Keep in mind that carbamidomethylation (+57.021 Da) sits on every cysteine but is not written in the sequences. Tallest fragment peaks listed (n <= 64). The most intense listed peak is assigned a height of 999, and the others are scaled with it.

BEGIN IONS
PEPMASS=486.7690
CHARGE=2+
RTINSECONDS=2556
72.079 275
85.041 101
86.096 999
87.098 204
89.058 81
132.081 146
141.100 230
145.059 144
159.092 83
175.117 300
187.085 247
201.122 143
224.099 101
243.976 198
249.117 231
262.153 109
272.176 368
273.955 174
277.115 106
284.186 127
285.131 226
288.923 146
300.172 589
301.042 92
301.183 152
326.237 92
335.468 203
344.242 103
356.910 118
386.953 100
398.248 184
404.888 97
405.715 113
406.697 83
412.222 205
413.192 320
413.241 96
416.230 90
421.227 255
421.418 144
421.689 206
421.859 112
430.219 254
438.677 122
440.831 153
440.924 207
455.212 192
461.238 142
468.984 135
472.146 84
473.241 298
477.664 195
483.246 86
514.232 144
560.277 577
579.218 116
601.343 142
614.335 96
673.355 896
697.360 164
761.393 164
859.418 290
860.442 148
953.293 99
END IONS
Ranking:
- IWISNPSR | 0.90
PTMs: none
Molecular formula: C44H69N13O12
Calculated monoisotopic mass: 971.5189 Da
Matched intensity: 39%
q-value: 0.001
Taxon: Haloferax mediterranei
Stretches of unproven order: none
Peak annotations:
175.12 y1
262.15 y2
473.24 y4
560.28 y5
673.36 y6
430.22 y7^2+
300.17 b2
614.34 b5
421.23 y7-H2O^2+
272.18 a2
86.10 imm(L/I)
159.09 imm(W)
87.10 imm(L/I) isotope

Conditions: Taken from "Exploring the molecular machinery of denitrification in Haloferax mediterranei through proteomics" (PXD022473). Taxonomy: Haloferax mediterranei ATCC 33500. The peptides result from digestion with trypsin. Ion dissociation was performed by CID.